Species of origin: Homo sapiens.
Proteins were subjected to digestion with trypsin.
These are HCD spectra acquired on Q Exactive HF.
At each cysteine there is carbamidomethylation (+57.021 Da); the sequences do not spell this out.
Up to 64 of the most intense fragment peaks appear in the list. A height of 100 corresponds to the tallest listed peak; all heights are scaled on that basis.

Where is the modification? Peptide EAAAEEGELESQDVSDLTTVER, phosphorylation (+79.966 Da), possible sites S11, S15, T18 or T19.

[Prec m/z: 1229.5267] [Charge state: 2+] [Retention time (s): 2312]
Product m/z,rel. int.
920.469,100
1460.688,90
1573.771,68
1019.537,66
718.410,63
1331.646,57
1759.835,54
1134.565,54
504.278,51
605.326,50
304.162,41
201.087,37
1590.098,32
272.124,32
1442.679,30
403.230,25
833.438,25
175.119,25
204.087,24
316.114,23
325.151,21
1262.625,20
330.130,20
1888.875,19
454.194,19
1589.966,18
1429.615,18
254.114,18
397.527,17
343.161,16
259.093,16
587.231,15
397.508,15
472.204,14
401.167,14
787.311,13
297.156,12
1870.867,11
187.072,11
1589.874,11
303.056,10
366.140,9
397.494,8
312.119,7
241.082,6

The signal assigned to y8 at 920.469, y9 at 1019.537 and y10 at 1134.565 is compatible with S11 and not with S15. Take y6 at 718.410, y8 at 920.469 and y9 at 1019.537: this evidence fits S11 and not T18. The fragment evidence, y6 at 718.410, y8 at 920.469 and y9 at 1019.537, agrees with S11 but not with T19. The modified site is S11, giving EAAAEEGELES[Phospho]QDVSDLTTVER.

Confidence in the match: 0.99
Peak labels: y8 at 920.469 | y13-H3PO4 at 1460.688 | y14-H3PO4 at 1573.771 | y9 at 1019.537 | y6 at 718.410 | y12-H3PO4 at 1331.646 | y16-H3PO4 at 1759.835 | y10 at 1134.565 | y4 at 504.278 | y5 at 605.326 | y2 at 304.162 | b2 at 201.087 | b3 at 272.124 | y3 at 403.230 | y7 at 833.438 | y1 at 175.119 | internal-EEG at 316.114 | b4-H2O at 325.151 | y11 at 1262.625 | internal-AEE at 330.130 | y17-H3PO4 at 1888.875 | b5-H2O at 454.194 | y12 at 1429.615 | b3-H2O at 254.114 | b4 at 343.161 | internal-EE at 259.093 | b5 at 472.204 | internal-AAEE at 401.167 | b8 at 787.311 | internal-EG at 187.072 | internal-AEE-H2O at 312.119 | internal-EE-H2O at 241.082